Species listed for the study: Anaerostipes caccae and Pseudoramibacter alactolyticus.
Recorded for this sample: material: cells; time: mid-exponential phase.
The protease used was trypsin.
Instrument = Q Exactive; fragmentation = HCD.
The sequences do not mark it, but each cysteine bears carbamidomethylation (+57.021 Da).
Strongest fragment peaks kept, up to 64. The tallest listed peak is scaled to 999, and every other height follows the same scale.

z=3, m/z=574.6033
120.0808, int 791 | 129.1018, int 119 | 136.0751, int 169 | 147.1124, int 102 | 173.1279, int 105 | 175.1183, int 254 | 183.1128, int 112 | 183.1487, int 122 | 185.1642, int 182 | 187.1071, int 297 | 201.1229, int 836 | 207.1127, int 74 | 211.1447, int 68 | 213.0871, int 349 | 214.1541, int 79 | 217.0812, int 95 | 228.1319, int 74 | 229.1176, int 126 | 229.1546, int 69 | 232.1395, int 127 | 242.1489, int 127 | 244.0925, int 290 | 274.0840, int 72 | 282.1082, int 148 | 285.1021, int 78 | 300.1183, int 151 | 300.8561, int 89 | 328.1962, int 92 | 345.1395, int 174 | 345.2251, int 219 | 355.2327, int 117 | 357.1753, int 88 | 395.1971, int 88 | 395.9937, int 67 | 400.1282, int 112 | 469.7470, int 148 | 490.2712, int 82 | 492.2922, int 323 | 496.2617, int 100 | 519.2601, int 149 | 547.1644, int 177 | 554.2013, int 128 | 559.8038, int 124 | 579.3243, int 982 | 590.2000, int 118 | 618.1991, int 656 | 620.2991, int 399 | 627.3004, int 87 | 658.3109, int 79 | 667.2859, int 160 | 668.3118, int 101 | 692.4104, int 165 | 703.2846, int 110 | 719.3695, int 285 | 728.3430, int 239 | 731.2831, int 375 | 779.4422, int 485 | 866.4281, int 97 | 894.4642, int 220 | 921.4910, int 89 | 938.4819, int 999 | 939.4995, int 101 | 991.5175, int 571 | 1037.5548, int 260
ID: M[Oxidation]HDM[Oxidation]ALPDSLSFIGR - secure
Bond coverage: 13 of 14
Protein: D-3-phosphoglycerate dehydrogenase (pdxB, E6MGE4)
Residues: 43-57
Organism: Pseudoramibacter alactolyticus
Order not shown by the fragments: M1-H2
Peak labels: y1 175.12, y2 232.14, y3 345.23, y4 492.29, y5 579.32, y6 692.41, y7 779.44, y8 894.46, y9 991.52, y9^2 496.26, b2 285.10, b3 400.13, b4 547.16, b4^2 274.08, b5 618.20, b6 731.28, y3-17 328.20, b5-64 554.20, b6-64 667.29, a6 703.28, int. SL-28 173.13, int. SL-18 183.11, int. LP-28 183.15, int. SL 201.12, int. LP 211.14, int. PD 213.09, int. PDS-18 282.11, int. PDS 300.12, imm F 120.08